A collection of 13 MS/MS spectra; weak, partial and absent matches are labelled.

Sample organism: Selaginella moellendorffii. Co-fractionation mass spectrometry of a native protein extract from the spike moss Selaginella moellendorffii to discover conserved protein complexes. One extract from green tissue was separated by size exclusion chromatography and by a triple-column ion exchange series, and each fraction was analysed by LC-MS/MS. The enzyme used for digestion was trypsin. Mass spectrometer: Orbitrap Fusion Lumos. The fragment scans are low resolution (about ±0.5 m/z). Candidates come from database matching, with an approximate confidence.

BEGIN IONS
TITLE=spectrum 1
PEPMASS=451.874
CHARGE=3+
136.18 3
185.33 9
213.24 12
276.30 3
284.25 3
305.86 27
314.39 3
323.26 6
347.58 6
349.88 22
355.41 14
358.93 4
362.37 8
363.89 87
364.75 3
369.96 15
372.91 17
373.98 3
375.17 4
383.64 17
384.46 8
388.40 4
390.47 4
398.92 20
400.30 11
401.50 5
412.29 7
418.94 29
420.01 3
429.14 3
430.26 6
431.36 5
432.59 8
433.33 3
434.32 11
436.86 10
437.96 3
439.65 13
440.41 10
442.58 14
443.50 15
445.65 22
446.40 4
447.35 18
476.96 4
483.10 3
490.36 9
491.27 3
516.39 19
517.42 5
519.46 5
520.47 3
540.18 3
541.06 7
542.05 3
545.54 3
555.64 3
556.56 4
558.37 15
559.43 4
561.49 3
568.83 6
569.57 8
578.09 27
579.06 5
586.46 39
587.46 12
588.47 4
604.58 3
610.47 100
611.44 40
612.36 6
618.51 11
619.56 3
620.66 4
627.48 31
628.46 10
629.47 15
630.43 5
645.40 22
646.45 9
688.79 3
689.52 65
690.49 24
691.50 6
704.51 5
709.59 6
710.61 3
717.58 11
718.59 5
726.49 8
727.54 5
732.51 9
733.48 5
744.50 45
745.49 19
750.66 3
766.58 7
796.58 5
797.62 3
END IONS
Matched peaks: 610.47 -> y5, 363.89 -> b7-18^2, 744.50 -> b7, 611.44 -> y5 isotope, 305.86 -> y5^2, 645.40 -> b6, 398.92 -> y7^2, 745.49 -> b7 isotope, 447.35 -> y4, 372.91 -> b7^2, 558.37 -> b5, 355.41 -> y6^2, 400.30 -> b3, 434.32 -> y8^2, 646.45 -> b6 isotope, 796.58 -> y7, 559.43 -> b5 isotope, 136.18 -> Imm-Y, 797.62 -> y7 isotope, 276.30 -> y2
Rank 1: HFDSASVYGNEK
Match confidence: confident
Theoretical neutral mass: 1352.5997 Da
Share of listed intensity explained: 40%
Backbone bonds with an ion: 7 of 11
Measured neutral mass: 1352.600 Da
Order not shown by the fragments: H1-D3, G9-N10, E11-K12

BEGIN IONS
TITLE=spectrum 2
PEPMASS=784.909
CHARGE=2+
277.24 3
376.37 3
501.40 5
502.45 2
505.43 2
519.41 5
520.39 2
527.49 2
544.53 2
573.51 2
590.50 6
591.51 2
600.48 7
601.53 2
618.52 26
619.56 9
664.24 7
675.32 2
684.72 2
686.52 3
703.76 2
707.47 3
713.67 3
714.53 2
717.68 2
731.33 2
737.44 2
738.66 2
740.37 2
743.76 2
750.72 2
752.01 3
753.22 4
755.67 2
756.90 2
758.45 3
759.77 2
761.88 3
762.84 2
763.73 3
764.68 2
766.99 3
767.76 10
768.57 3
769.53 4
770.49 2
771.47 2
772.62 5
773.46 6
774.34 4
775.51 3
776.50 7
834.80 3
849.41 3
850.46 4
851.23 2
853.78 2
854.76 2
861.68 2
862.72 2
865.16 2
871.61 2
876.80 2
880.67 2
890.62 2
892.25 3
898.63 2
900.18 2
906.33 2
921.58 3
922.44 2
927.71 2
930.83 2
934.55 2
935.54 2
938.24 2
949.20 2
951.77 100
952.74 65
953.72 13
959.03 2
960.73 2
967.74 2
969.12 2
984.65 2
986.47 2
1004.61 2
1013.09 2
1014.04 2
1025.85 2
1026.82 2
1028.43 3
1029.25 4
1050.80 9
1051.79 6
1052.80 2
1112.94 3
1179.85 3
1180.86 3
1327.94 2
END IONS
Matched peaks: 951.77 -> y8, 952.74 -> y8 isotope, 618.52 -> b5, 619.56 -> b5 isotope, 1050.80 -> y9, 600.48 -> b5-18, 1051.79 -> y9 isotope, 501.40 -> b4-18, 519.41 -> b4, 707.47 -> y6, 1179.85 -> y10, 544.53 -> y5, 1025.85 -> b8, 527.49 -> y5-17, 854.76 -> y7, 502.45 -> b4-18 isotope, 520.39 -> b4 isotope, 601.53 -> b5-18 isotope
Rank 1: ELFEVPFYQAVAR
Match confidence: confident
Theoretical neutral mass: 1567.8035 Da
Share of listed intensity explained: 52%
Backbone bonds with an ion: 6 of 12
Measured neutral mass: 1567.803 Da
Order not shown by the fragments: E1-F3, Q9-R13

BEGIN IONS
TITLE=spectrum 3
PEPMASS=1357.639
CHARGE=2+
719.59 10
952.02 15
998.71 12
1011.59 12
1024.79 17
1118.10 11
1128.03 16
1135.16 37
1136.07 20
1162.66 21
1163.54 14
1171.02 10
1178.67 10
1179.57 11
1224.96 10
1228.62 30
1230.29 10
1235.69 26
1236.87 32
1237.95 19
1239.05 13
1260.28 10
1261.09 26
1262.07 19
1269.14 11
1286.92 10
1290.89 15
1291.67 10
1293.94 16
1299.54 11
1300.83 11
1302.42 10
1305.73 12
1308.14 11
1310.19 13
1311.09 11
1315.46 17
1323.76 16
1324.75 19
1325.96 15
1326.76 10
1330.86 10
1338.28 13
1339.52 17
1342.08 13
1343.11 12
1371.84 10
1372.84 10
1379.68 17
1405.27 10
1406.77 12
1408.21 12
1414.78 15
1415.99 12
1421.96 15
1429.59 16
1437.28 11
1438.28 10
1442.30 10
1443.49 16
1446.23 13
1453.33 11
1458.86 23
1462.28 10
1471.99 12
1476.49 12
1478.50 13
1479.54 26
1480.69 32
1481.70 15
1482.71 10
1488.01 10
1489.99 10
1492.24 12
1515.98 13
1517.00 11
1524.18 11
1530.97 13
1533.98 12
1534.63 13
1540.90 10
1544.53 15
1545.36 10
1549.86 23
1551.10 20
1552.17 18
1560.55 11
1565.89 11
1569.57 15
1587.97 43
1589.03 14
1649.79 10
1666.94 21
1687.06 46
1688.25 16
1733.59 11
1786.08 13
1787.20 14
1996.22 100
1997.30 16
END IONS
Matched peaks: 1996.22 -> y18, 1687.06 -> y15, 1587.97 -> y14, 1024.79 -> y9, 1128.03 -> b11, 1688.25 -> y15 isotope, 1997.30 -> y18 isotope, 1414.78 -> b14, 1787.20 -> y16 isotope, 1589.03 -> y14 isotope, 1530.97 -> y13, 1786.08 -> y16, 1300.83 -> y11, 719.59 -> b7
Rank 1: AWVSGFAPLVVGDDM[Oxidation]ESATVQEFSR
Match confidence: probable
Theoretical neutral mass: 2713.2694 Da
Share of listed intensity explained: 22%
Backbone bonds with an ion: 7 of 24
Measured neutral mass: 2713.263 Da
Order not shown by the fragments: A1-A7, P8-L9, M15-E16, S17-R25

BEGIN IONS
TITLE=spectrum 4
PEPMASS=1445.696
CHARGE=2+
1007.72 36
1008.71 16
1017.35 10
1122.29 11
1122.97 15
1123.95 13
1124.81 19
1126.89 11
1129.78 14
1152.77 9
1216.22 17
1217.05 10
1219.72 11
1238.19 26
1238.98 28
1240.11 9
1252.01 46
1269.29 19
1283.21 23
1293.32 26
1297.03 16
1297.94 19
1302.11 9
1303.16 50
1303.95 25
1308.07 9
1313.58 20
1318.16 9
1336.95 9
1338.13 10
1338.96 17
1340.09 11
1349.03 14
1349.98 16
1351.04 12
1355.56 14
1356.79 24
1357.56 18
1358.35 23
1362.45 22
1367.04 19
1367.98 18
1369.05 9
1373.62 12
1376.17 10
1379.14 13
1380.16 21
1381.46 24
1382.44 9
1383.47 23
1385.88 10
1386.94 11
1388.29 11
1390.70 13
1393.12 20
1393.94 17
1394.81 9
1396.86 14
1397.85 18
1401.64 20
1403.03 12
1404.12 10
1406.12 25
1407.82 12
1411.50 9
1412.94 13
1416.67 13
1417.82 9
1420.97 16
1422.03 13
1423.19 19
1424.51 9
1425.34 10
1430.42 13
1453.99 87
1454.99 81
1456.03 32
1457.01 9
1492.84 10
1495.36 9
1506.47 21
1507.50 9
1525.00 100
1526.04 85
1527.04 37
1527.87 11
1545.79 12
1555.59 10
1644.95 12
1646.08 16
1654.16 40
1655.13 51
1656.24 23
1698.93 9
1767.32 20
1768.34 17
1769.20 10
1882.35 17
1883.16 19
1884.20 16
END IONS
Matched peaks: 1525.00 -> y14, 1453.99 -> y13, 1526.04 -> y14 isotope, 1454.99 -> y13 isotope, 1303.16 -> y23^2, 1654.16 -> y15, 1007.72 -> y9, 1356.79 -> y12, 1124.81 -> b9, 1367.04 -> b11, 1367.98 -> b11 isotope, 1349.98 -> b11-17, 1008.71 -> y9 isotope, 1351.04 -> b11-17 isotope
Rank 1: WVLVNSFYDLEAPSFDFMASELGPR
Match confidence: probable
Theoretical neutral mass: 2889.3684 Da
Share of listed intensity explained: 31%
Backbone bonds with an ion: 7 of 24
Measured neutral mass: 2889.377 Da
Order not shown by the fragments: W1-V2, L3-D9, S14-D16, F17-R25

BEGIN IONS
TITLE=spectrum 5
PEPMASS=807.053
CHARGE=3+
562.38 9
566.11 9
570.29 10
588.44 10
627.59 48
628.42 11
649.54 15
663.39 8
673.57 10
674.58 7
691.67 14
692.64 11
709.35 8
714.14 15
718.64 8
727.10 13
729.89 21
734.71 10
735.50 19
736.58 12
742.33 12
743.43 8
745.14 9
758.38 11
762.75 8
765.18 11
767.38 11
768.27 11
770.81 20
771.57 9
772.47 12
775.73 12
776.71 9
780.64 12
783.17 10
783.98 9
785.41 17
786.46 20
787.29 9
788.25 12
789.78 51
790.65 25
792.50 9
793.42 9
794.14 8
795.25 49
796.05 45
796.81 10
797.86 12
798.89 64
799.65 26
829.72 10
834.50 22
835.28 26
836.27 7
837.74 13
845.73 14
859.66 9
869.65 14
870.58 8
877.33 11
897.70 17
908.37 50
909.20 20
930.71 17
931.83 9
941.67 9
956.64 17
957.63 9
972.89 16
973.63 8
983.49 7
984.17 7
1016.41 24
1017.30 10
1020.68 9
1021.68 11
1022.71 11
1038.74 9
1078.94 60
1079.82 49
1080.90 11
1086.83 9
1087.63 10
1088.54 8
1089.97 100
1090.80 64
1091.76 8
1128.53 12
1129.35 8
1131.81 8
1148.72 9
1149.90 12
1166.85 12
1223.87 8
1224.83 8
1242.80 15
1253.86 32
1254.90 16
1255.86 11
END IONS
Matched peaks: 1089.97 -> y22^2, 798.89 -> y17^2, 908.37 -> y19^2, 627.59 -> y13^2, 834.50 -> y18^2, 691.67 -> y14^2, 1087.63 -> b22^2, 562.38 -> y6
Rank 1: QIFSEFAGGTKPAESGYSGSGDVK
Match confidence: confident
Theoretical neutral mass: 2418.1339 Da
Share of listed intensity explained: 19%
Backbone bonds with an ion: 8 of 23
Measured neutral mass: 2418.137 Da
Order not shown by the fragments: Q1-I2, F3-E5, G8-T10, P12-S18, G19-D22, V23-K24

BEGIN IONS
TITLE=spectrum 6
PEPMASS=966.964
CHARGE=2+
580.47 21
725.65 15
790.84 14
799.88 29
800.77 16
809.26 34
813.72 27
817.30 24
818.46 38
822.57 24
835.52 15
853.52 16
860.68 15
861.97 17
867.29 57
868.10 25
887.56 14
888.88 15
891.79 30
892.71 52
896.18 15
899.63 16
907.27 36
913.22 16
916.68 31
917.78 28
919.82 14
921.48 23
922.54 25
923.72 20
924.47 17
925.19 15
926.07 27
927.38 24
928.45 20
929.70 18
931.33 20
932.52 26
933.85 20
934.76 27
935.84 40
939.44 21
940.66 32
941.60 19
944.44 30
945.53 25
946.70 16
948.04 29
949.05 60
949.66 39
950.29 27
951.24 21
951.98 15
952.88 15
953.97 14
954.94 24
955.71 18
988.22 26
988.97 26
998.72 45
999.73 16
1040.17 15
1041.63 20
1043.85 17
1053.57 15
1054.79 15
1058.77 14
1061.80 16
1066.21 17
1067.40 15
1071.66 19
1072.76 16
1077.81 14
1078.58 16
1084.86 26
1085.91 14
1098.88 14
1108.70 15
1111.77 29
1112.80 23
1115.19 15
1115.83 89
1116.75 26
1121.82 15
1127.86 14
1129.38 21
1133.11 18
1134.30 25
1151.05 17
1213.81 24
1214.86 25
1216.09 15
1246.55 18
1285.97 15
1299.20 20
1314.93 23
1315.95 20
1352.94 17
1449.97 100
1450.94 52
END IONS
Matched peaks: 1449.97 -> y12, 1450.94 -> y12 isotope, 998.72 -> y8, 935.84 -> b9, 1111.77 -> y9, 1112.80 -> y9 isotope, 1352.94 -> y11, 999.73 -> y8 isotope, 835.52 -> y7, 1098.88 -> b10
Rank 1: VGIDVPQILYEDDEGDR
Match confidence: probable
Theoretical neutral mass: 1931.9113 Da
Share of listed intensity explained: 15%
Backbone bonds with an ion: 5 of 16
Measured neutral mass: 1931.913 Da
Order not shown by the fragments: V1-V5, Q7-I8, E11-R17

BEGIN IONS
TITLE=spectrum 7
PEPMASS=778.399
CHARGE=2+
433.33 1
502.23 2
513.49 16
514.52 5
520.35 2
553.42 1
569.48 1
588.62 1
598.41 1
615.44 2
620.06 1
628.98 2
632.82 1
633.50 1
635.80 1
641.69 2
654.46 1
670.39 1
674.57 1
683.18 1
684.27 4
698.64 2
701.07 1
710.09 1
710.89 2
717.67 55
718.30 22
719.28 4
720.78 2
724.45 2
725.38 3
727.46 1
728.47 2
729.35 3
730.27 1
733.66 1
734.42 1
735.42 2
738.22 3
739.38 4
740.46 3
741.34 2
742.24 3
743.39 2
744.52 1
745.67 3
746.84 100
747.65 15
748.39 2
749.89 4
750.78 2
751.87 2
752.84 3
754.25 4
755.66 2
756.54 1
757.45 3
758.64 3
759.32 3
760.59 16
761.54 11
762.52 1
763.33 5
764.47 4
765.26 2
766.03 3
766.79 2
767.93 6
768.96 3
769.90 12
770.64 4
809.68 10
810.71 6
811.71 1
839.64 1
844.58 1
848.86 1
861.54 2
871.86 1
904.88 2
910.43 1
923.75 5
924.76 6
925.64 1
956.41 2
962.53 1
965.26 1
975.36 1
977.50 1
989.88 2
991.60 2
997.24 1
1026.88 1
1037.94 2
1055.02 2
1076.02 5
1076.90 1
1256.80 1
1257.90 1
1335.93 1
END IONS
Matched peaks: 513.49 -> y4, 809.68 -> y7, 810.71 -> y7 isotope, 923.75 -> y8, 514.52 -> y4 isotope, 684.27 -> y12^2, 729.35 -> b6-18, 641.69 -> y5, 615.44 -> b5-18, 730.27 -> b6-18 isotope
Rank 1: [Acetyl]-M[Oxidation]ENSINPAKPIQR
Match confidence: probable
Theoretical neutral mass: 1554.7824 Da
Share of listed intensity explained: 12%
Backbone bonds with an ion: 5 of 12
Measured neutral mass: 1554.783 Da
Order not shown by the fragments: E2-I5, P7-A8, P10-R13

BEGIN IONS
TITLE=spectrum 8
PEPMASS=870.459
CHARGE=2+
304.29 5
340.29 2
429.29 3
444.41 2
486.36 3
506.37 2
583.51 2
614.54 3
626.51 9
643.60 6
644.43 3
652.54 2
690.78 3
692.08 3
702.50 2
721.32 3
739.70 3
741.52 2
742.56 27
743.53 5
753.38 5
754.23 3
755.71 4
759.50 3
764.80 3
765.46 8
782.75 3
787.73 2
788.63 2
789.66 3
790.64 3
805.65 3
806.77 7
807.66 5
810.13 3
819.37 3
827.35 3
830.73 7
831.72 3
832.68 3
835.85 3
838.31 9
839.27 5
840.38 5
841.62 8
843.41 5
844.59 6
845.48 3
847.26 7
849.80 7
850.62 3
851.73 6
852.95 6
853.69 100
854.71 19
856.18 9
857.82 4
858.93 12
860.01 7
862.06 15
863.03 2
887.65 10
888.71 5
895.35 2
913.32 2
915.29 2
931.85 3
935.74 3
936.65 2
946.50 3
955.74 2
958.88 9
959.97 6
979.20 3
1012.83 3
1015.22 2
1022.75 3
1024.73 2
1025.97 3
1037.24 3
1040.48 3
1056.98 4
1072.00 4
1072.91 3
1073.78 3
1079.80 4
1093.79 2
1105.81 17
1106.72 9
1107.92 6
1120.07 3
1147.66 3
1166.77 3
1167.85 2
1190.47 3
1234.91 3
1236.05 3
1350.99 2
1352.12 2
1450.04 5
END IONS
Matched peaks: 853.69 -> b7, 854.71 -> b7 isotope, 887.65 -> y9, 958.88 -> y10, 765.46 -> b6-17, 830.73 -> y8, 959.97 -> y10 isotope, 888.71 -> y9 isotope, 755.71 -> y7-18, 831.72 -> y8 isotope, 1234.91 -> y12, 1236.05 -> y12 isotope, 782.75 -> b6, 702.50 -> y6, 652.54 -> b5-17, 583.51 -> y5-18, 506.37 -> b4
Rank 1: YKVDYIAGGATQNAIR
Match confidence: probable
Theoretical neutral mass: 1738.9002 Da
Share of listed intensity explained: 34%
Backbone bonds with an ion: 5 of 15
Measured neutral mass: 1738.903 Da
Order not shown by the fragments: Y1-D4, Y5-I6, G9-A10, T11-R16

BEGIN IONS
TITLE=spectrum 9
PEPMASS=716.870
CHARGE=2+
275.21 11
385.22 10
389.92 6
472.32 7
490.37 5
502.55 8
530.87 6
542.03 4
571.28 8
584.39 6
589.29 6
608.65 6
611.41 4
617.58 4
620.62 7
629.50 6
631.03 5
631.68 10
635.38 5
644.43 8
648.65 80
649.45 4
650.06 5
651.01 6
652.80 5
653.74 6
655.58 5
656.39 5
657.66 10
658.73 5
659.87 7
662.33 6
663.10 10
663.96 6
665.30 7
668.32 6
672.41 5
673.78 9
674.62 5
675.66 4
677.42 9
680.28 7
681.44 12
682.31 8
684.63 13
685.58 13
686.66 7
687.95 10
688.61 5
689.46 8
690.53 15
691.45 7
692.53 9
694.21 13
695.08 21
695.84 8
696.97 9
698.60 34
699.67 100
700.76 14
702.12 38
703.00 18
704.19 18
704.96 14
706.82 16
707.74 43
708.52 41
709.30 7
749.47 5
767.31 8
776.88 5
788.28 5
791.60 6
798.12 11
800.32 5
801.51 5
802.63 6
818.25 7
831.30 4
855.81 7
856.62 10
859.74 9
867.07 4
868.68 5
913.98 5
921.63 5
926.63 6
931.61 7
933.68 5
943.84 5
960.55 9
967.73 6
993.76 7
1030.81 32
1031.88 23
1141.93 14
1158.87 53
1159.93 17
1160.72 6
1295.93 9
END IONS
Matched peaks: 648.65 -> y11^2, 1158.87 -> y10, 707.74 -> p-18^2, 1030.81 -> y9, 1031.88 -> y9 isotope, 1159.93 -> y10 isotope, 275.21 -> b2, 631.68 -> b5, 1295.93 -> y11, 502.55 -> b4, 931.61 -> y8, 926.63 -> b8-17, 802.63 -> y7, 943.84 -> b8, 490.37 -> y4
Rank 1: HHQVEVNVSIDR
Match confidence: confident
Theoretical neutral mass: 1431.7219 Da
Share of listed intensity explained: 27%
Backbone bonds with an ion: 6 of 11
Measured neutral mass: 1431.725 Da
Order not shown by the fragments: V6-V8, S9-R12

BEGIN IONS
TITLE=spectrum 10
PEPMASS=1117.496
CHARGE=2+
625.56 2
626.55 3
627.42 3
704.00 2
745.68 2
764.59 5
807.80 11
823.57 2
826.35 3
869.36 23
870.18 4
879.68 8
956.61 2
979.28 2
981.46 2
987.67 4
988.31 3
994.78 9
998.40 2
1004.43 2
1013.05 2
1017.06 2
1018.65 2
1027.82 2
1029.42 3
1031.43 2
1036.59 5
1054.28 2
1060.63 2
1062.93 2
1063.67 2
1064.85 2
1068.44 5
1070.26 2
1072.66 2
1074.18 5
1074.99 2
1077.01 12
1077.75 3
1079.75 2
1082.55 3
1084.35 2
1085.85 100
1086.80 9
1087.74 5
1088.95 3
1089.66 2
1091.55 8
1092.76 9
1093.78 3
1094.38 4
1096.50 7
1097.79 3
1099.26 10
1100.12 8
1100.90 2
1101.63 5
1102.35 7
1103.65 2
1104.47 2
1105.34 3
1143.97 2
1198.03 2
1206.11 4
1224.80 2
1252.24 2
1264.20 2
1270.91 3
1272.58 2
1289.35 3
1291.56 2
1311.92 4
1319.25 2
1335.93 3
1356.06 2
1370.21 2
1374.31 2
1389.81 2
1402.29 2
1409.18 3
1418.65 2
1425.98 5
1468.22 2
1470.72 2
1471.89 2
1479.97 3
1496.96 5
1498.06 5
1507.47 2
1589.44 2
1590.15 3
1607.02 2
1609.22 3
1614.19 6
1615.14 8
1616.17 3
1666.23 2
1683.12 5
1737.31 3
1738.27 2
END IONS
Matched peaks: 1092.76 -> y9-17, 994.78 -> y8, 879.68 -> y7, 1683.12 -> y14, 764.59 -> y6, 1496.96 -> y13, 1498.06 -> y13 isotope, 1425.98 -> y12, 1311.92 -> y11, 1479.97 -> y13-17, 1093.78 -> y9-17 isotope
Rank 1: LM[Oxidation]YQWANSDDDDSRLNFK
Match confidence: probable
Theoretical neutral mass: 2232.9746 Da
Share of listed intensity explained: 13%
Backbone bonds with an ion: 7 of 17
Measured neutral mass: 2232.977 Da
Order not shown by the fragments: L1-Q4, S8-D10, S13-K18

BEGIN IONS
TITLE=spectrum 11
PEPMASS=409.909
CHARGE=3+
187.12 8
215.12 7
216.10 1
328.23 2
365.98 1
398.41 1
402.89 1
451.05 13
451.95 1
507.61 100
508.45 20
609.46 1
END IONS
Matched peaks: 507.61 -> y9^2, 451.05 -> y8^2, 187.12 -> a2, 215.12 -> b2
Rank 1: DVLGHLLYVAK
Match confidence: possible
Measured neutral mass: 1226.705 Da

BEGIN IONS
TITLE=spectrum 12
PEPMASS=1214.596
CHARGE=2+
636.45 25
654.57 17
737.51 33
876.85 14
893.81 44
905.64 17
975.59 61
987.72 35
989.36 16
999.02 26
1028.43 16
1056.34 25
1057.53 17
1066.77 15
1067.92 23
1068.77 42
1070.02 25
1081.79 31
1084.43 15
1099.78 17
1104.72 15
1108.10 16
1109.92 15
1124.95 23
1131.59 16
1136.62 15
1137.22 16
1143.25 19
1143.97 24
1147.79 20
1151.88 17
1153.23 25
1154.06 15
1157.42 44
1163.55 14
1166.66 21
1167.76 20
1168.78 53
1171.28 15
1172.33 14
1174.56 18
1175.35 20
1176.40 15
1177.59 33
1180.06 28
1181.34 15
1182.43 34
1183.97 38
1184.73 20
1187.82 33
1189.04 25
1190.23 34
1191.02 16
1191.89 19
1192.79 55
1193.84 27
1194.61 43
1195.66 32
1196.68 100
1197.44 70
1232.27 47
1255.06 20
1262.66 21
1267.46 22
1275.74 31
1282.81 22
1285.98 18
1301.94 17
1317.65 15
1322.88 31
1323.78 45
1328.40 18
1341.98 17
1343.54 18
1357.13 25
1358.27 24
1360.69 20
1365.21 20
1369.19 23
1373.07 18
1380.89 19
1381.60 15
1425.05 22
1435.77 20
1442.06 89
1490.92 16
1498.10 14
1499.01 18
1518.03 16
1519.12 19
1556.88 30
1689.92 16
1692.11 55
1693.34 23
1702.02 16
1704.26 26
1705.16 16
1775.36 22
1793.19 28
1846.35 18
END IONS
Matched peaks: 1442.06 -> y13, 1692.11 -> b16, 893.81 -> y8, 987.72 -> b9, 737.51 -> y6, 1556.88 -> y14, 1793.19 -> b17, 1704.26 -> y15, 636.45 -> b6-18 or y5, 1143.97 -> y10, 1285.98 -> b12, 1846.35 -> y17, 1373.07 -> b13, 654.57 -> b6, 1518.03 -> b14-18, 1705.16 -> y15 isotope
Rank 1: GTTHWAAFDNLASYGVTPVHQR
Match confidence: probable
Theoretical neutral mass: 2427.1720 Da
Share of listed intensity explained: 19%
Backbone bonds with an ion: 10 of 21
Measured neutral mass: 2427.177 Da
Order not shown by the fragments: G1-W5, N10-A12, G15-V16, P18-R22

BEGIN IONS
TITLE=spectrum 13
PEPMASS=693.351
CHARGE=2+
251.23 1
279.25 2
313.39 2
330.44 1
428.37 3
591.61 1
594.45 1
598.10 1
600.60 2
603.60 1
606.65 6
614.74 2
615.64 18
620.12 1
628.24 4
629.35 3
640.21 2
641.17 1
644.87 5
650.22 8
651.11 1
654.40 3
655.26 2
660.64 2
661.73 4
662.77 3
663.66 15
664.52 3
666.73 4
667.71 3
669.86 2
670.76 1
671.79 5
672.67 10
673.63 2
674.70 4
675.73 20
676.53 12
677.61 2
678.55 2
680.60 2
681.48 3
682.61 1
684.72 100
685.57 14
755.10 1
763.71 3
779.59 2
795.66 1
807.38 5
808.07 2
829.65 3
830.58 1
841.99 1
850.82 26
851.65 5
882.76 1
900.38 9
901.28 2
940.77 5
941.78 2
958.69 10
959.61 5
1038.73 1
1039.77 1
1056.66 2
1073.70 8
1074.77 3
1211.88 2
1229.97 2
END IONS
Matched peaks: 684.72 -> p-18^2, 615.64 -> y10^2, 958.69 -> y8, 1073.70 -> y9, 959.61 -> y8 isotope, 940.77 -> y8-18, 666.73 -> y6, 428.37 -> b3, 1074.77 -> y9 isotope, 829.65 -> y7, 941.78 -> y8-18 isotope, 830.58 -> y7 isotope
Rank 1: RRDEYGSTVFR
Match confidence: probable
Theoretical neutral mass: 1384.6848 Da
Share of listed intensity explained: 42%
Backbone bonds with an ion: 5 of 10
Measured neutral mass: 1384.687 Da
Order not shown by the fragments: G6-R11